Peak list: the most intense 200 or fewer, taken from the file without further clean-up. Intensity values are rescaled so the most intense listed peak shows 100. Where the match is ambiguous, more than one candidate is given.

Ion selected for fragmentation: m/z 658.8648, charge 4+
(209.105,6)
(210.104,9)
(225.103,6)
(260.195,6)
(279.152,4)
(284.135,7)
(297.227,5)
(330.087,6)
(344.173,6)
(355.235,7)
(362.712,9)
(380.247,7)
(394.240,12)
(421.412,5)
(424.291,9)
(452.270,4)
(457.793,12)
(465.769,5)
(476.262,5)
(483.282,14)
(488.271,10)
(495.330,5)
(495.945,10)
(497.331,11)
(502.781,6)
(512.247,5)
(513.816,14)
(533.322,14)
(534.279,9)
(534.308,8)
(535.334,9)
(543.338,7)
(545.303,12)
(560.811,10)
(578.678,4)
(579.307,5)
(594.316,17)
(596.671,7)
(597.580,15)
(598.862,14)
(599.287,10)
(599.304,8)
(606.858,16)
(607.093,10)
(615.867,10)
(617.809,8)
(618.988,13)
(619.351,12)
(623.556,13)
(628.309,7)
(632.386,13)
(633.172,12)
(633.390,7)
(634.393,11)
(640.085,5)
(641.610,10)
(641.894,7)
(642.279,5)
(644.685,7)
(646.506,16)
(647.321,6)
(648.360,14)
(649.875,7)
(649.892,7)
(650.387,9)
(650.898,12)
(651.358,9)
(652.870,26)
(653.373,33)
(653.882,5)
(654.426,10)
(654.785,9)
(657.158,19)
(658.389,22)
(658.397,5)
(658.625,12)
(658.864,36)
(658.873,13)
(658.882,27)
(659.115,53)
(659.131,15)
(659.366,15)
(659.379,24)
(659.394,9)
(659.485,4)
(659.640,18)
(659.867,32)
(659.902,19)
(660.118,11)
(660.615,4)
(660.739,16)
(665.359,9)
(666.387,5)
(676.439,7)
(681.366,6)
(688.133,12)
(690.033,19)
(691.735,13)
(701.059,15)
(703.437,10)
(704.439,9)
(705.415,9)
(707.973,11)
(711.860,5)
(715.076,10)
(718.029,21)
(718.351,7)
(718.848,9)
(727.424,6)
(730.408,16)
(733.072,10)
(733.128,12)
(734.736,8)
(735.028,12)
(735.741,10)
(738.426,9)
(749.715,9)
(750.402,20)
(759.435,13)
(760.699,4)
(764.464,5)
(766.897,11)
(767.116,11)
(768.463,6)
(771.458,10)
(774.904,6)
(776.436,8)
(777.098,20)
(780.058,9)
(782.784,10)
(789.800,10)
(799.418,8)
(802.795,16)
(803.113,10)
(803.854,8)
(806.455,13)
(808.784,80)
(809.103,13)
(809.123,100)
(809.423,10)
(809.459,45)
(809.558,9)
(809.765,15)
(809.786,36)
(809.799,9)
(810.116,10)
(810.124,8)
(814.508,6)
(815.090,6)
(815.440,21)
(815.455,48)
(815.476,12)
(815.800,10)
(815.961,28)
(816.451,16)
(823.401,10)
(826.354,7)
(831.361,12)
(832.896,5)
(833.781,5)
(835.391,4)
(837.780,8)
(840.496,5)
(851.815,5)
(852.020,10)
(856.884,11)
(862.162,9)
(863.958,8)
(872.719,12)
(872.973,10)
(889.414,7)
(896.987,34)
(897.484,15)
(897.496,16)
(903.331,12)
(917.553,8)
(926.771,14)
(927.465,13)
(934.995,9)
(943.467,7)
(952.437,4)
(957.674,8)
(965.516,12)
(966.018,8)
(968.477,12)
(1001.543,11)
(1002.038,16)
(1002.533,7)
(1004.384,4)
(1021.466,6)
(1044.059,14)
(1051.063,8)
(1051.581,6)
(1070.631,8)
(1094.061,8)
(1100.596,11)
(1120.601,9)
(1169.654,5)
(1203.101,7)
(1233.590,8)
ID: AHPKVVAHYPVEVRFTRGDDILL (prob. 90%)
Mods: none
Stretches of unproven order: A1-H2, K4-V5, V11-E12, V13-L23
Peak labels:
209.105  b2
533.322  b5
632.386  b6
633.390  b6 13C
652.870  y11^2+
653.373  y11^2+ 13C
658.864  parent^4+
659.115  parent^4+ 13C
659.366  parent^4+ 13C2
703.437  b7
704.439  b7 13C
776.436  y20^3+
806.455  y14-H2O^2+
808.784  y21^3+
809.123  y21^3+ 13C
809.459  y21^3+ 13C2
815.455  y14^2+
815.961  y14^2+ 13C
840.496  b8
896.987  y15^2+
897.484  y15^2+ 13C
897.496  y15^2+ 13C
965.516  y16^2+
966.018  y16^2+ 13C
1100.596  b10

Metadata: Species sampled: Mus musculus. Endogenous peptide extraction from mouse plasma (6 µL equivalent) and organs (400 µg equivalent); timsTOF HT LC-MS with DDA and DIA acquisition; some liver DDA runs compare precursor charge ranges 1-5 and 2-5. Sample conditions: material: liver; extract: endogenous peptide extract. There was no protease digestion in this experiment. Mass spectrometer: timsTOF HT.